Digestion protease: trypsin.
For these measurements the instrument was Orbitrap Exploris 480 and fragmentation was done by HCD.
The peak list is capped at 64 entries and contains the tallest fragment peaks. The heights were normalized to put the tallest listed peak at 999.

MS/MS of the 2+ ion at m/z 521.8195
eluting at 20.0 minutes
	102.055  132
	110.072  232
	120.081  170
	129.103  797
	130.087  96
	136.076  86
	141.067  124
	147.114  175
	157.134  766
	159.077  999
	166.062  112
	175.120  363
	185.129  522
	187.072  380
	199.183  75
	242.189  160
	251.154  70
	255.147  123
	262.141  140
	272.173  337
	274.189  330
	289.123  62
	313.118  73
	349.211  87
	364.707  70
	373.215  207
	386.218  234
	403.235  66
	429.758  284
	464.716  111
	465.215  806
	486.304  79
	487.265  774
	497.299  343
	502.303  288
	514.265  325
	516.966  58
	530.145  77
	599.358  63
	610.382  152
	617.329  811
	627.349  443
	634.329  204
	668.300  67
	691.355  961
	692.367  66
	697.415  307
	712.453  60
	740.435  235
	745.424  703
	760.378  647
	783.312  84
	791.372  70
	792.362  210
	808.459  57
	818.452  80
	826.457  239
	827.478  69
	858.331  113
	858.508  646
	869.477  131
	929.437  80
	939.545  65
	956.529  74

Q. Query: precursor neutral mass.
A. Evaluating 2 × (m/z − 1.00728) gives 1041.624 Da.

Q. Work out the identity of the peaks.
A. 175.12 (y_1), 274.19 (y_2), 403.24 (y_3), 502.30 (y_4), 617.33 (y_5), 745.42 (y_6), 373.22 (y_6²⁺), 858.51 (y_7), 429.76 (y_7²⁺), 486.30 (y_8²⁺), 185.13 (b_2), 364.71 (y_6-NH3²⁺), 157.13 (a_2), 102.06 (imm E)

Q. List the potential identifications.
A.
1. AILKDVEVR: 99%

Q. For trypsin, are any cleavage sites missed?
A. The chain stayed uncut after K4, which makes 1.

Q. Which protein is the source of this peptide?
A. Uncharacterized protein (C3Y92_17685, A0A4P6HQB5, Solidesulfovibrio carbinolicus), residues 125 to 133.